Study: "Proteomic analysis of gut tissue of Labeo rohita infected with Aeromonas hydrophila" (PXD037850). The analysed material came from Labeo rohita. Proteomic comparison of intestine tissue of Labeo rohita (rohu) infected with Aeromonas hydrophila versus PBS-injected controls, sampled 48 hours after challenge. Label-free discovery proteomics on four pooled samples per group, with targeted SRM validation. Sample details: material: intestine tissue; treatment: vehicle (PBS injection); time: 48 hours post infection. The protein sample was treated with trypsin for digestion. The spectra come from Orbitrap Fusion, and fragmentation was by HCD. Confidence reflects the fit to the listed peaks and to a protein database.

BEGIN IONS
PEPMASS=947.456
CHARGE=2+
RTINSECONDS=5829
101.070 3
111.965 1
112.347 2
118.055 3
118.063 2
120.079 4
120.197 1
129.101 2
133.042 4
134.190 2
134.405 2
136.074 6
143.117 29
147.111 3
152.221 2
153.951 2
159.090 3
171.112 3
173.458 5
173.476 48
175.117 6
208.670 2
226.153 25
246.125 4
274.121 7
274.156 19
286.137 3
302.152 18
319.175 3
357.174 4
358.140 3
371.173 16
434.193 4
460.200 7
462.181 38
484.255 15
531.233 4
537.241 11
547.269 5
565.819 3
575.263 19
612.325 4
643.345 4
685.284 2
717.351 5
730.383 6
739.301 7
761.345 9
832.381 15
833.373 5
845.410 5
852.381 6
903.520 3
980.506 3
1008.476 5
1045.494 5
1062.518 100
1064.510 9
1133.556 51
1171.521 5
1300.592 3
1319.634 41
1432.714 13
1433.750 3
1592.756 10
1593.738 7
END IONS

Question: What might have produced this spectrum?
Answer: [+57.0215]-LMC[+57.0215]LWAPILSDTTC[+57.0215]R
Probability correct: 90%

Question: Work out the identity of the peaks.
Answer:
133.042: C(cam) immonium
143.117: a1+
159.090: W immonium
171.112: b1+
175.117: y1+
246.125: int. C[+57.0215]L-CO
274.121: int. C[+57.0215]L
274.156: a2+
302.152: b2+
460.200: int. C[+57.0215]LW
462.181: b3+
531.233: int. C[+57.0215]LWA
537.241: y4+
547.269: a4+
575.263: b4+
739.301: y6+
761.345: b5+
832.381: b6+
852.381: y7+
1045.494: y9-NH3+
1062.518: y9+
1133.556: y10+
1319.634: y11+
1432.714: y12+
1592.756: y13+

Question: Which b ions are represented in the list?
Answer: b1, b2, b3, b4, b5 and b6.

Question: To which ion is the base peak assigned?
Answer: Ion y9+ is the peak at m/z 1062.518: the last 9 residues (PILSDTTCR), charge 1+.